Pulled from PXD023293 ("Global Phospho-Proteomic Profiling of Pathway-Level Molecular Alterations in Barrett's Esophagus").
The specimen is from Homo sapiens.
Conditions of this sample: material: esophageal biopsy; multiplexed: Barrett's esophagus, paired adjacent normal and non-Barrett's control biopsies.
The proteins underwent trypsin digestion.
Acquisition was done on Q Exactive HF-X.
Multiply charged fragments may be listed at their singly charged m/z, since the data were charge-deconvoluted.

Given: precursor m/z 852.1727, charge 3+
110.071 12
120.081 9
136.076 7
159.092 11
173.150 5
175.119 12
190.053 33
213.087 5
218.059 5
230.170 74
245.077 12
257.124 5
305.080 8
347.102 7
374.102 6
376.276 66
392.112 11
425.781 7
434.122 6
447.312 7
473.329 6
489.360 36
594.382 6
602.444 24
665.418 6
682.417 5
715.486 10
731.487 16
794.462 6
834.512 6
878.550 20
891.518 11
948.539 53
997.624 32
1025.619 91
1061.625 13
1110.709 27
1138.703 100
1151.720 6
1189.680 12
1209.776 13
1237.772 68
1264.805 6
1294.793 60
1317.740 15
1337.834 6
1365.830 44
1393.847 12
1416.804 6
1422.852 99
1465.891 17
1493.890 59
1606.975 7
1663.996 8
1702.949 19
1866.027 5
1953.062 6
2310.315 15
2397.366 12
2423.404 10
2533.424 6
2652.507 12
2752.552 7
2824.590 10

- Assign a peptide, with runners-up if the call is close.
  (tmt)-QK(tmt)YFLVGAGAIGC(cam)ELLK(tmt)
Confidence in the match: confident

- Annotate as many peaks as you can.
    376.28 y1 +K(tmt)
  489.36 y2 +L
  602.44 y3 +L
  731.49 y4 +E
  891.52 y5 +C(cam)
  948.54 y6 +G
  1061.63 y7 +I
  1189.68 y9 +GA
  1317.74 y11 +GA
  1416.80 y12 +V
  715.49 b2 +(tmt)-QK(tmt)
  878.55 b3 +Y
  1025.62 b4 +F
  1138.70 b5 +L
  1237.77 b6 +V
  1294.79 b7 +G
  1365.83 b8 +A
  1422.85 b9 +G
  1493.89 b10 +A
  1606.98 b11 +I
  1664.00 b12 +G
  1953.06 b14 +C(cam)E
  997.62 a4
  1110.71 a5
  1209.78 a6
  1337.83 a8
  1465.89 a10
  218.06 int GC(cam)
  257.12 int GAGA
  347.10 int GC(cam)E
  120.08 imm(F)
  136.08 imm(Y)
  230.17 intact tag

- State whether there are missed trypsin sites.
  1 missed: after K2.